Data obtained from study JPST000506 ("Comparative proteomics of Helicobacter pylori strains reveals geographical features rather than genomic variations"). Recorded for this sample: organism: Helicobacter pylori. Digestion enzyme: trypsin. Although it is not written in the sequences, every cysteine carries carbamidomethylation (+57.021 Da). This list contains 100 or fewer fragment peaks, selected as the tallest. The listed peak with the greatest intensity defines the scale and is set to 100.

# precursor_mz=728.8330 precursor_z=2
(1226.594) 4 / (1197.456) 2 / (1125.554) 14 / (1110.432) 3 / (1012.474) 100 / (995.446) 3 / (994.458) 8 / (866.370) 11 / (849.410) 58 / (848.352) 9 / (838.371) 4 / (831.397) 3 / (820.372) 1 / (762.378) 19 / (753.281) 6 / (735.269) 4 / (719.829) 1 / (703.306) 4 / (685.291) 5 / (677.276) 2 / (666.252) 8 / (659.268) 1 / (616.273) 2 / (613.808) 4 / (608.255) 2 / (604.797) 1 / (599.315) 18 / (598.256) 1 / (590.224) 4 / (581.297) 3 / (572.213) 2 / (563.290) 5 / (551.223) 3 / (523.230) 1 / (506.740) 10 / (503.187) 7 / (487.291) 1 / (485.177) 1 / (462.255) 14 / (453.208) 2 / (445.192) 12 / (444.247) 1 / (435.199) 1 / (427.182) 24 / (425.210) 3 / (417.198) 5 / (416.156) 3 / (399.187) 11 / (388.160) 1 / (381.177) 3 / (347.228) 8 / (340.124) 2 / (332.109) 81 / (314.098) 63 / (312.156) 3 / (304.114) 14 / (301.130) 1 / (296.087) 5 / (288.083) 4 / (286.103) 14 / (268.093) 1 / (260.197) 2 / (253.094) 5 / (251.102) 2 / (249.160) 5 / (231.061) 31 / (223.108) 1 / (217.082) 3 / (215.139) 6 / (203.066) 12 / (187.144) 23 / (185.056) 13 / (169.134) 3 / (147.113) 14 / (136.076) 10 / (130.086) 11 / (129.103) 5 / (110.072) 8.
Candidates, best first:
1. DDTIYSYHDSIK - 99%
Modifications: none
Formula: C64H93N15O24
Mass error: -0.2 ppm
Precursor neutral mass: 1455.651 Da
Order not shown by the fragments: none
Assignments:
- 147.113: y1 +K
- 260.197: y2 +I
- 347.228: y3 +S
- 462.255: y4 +D
- 599.315: y5 +H
- 762.378: y6 +Y
- 849.410: y7 +S
- 425.210: y7(2+)
- 1012.474: y8 +Y
- 506.740: y8(2+)
- 1125.554: y9 +I
- 1226.594: y10 +T
- 613.808: y10(2+)
- 231.061: b2 +DD
- 332.109: b3 +T
- 445.192: b4 +I
- 608.255: b5 +Y
- 1110.432: b9
- 129.103: y1-H2O
- 130.086: y1-NH3
- 444.247: y4-H2O
- 831.397: y7-H2O
- 994.458: y8-H2O
- 995.446: y8-NH3
- 604.797: y10-H2O(2+)
- 314.098: b3-H2O
- 427.182: b4-H2O
- 677.276: b6-H2O
- 203.066: a2
- 304.114: a3
- 417.198: a4
- 719.829: precursor-H2O(2+)
- 187.144: TI-CO internal
- 215.139: TI internal
- 217.082: DT internal
- 223.108: YS-CO internal
- 251.102: YS internal
- 253.094: HD internal
- 301.130: YH internal
- 340.124: HDS internal
- 388.160: SYH internal
- 416.156: YHD internal
- 453.208: HDSI internal
- 503.187: SYHD internal
- 551.223: YSYH internal
- 110.072: immonium H
- 136.076: immonium Y